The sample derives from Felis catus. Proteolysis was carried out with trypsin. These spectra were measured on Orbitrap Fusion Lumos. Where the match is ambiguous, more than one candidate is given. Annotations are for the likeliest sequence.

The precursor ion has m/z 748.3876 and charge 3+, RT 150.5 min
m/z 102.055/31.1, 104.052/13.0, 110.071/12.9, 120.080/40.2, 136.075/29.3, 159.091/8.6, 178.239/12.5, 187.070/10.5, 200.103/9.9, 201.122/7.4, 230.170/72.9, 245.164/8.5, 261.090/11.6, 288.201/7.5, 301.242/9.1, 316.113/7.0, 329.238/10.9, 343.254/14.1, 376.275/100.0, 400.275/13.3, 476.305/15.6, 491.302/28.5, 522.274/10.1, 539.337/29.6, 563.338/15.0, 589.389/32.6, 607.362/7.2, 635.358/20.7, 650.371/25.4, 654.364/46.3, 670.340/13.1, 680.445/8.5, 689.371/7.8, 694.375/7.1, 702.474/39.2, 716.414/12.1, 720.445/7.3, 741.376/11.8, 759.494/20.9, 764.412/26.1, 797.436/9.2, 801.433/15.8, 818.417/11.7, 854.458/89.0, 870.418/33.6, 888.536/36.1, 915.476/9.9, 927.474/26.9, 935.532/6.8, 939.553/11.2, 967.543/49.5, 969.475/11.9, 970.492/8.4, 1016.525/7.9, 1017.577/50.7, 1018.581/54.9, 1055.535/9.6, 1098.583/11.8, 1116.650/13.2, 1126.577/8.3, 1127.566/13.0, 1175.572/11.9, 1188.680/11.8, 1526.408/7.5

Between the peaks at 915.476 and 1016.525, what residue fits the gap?
The observed gap, 101.049, agrees with the residue mass of threonine (T), 101.048.

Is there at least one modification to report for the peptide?
Yes, report a TMT 6/10/11-plex tag on the N-terminus and a TMT 6/10/11-plex tag on K15.

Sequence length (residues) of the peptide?
Length: 15 residues.

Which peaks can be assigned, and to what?
102.055 = Imm-E, 104.052 = Imm-M, 120.080 = Imm-F, 136.075 = Imm-Y, 230.170 = cleaved tag, 376.275 = y1, 400.275 = b2, 491.302 = y2, 563.338 = b3, 650.371 = b4, 654.364 = y3, 797.436 = b5, 801.433 = y4, 854.458 = b6, 915.476 = y5, 939.553 = a7, 967.543 = b7, 1016.525 = y6, 1098.583 = b8

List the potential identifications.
{"(tmt)-GIYSFGLMETNFYDK(tmt)": "very high"}